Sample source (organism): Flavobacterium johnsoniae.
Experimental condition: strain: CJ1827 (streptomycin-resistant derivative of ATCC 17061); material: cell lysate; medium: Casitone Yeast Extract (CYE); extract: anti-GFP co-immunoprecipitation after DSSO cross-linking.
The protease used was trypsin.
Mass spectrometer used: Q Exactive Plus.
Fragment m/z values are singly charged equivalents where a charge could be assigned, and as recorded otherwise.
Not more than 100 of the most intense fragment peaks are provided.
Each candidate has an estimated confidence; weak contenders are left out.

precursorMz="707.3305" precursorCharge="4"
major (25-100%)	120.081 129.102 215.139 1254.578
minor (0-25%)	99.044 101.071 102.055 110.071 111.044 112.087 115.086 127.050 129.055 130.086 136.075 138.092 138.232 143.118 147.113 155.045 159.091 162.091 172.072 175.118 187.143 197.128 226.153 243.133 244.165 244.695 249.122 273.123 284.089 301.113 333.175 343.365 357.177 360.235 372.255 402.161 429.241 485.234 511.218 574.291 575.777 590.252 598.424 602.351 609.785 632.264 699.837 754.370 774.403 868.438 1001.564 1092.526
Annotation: none made
Sequences that fit: no peptide assigned
Neutral mass: 2825.293 Da